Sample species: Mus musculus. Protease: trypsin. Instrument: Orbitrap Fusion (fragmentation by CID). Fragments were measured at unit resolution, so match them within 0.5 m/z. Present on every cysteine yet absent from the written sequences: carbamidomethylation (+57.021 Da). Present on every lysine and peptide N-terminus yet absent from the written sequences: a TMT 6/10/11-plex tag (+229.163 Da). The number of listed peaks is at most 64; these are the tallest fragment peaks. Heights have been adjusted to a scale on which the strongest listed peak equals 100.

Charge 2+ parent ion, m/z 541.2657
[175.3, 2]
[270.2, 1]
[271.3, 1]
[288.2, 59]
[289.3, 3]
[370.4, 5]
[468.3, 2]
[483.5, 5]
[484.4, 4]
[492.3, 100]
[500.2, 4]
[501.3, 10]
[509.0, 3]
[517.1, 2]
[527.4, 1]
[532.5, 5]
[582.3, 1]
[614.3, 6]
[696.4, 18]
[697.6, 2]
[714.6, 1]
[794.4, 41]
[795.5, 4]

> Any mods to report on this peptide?
Yes. To be listed: phosphorylation on S2.

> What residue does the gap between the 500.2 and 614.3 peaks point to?
The gap equals 114.1 and corresponds to asparagine (N), which has a residue mass of 114.0.

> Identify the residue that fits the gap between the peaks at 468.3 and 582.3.
That is a gap of 114.0, so it matches asparagine (N) (residue mass 114.0).

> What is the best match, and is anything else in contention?
AS(ph)NPDLR
P(correct): 99%
Competing matches: none in contention

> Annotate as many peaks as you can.
288.2 y2; 370.4 b2-H3PO4; 468.3 b2; 483.5 y4-NH3; 484.4 b3-H3PO4; 492.3 p-H3PO4++; 500.2 y4; 532.5 p-H2O++; 582.3 b3; 614.3 y5; 696.4 b5-H3PO4; 794.4 b5; 795.5 b5 M+1

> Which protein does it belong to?
Traf2 and NCK-interacting protein kinase (Tnik, P83510), residues 677 to 683; the same sequence is also encoded elsewhere (other genes: 1).